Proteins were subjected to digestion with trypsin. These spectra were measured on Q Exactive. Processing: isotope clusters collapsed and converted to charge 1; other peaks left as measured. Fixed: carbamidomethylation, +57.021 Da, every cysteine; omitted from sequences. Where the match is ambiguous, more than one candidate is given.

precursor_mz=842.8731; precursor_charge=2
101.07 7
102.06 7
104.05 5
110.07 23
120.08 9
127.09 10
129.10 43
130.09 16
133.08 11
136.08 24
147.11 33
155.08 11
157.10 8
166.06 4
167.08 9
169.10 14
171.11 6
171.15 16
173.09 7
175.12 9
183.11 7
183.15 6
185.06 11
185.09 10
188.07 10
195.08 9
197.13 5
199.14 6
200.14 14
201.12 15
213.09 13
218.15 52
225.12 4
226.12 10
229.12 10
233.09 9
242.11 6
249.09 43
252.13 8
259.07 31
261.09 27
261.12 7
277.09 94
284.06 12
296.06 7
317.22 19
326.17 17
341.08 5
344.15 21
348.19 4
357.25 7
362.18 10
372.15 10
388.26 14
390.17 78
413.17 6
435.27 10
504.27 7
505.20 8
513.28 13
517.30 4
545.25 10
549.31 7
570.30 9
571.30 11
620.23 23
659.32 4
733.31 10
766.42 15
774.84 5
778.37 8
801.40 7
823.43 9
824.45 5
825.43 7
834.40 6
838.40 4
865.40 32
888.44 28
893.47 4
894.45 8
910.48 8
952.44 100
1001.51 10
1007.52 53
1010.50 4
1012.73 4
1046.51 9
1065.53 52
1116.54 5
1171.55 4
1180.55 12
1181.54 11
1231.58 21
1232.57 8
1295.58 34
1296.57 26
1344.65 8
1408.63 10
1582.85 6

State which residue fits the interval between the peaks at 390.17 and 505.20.
Peak-to-peak difference 115.03; matches aspartate (D), residue mass 115.03.

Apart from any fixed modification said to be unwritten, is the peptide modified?
Yes, it has oxidation on M1 and oxidation on M10.

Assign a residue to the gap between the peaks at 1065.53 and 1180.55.
For a gap of 115.02, the match is aspartate (D), with residue mass 115.03.

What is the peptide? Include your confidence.
M[Oxidation]EIDDLSSNM[Oxidation]EAVAK
P(correct): 99%

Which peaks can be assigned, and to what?
102.06  immonium E
104.05  immonium M
129.10  y1-H2O
130.09  y1-NH3
147.11  y1
171.11  internal AV
200.14  y2-H2O
201.12  y2-NH3
213.09  b2-CH4SO
218.15  y2
229.12  internal ID
249.09  a2
259.07  b2-H2O
277.09  b2
317.22  y3
326.17  b3-CH4SO
344.15  internal IDD
362.18  a3
372.15  b3-H2O
388.26  y4
390.17  b3
505.20  b4
517.30  y5
620.23  b5
733.31  b6
778.37  y7
865.40  y8
888.44  y9-CH4SO
952.44  y9
1065.53  y10
1180.55  y11
1231.58  y12-CH4SO
1295.58  y12

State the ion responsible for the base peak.
The ion y9 accounts for m/z 952.44: the last 9 residues (SSNMEAVAK), charge 1+.

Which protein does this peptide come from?
Myosin heavy chain, fast skeletal muscle (zgc:66156, A0AB32TF38), residues 1229 to 1243; it is shared, with other genes numbering 9.

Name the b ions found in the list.
b2, b3, b4, b5 and b6.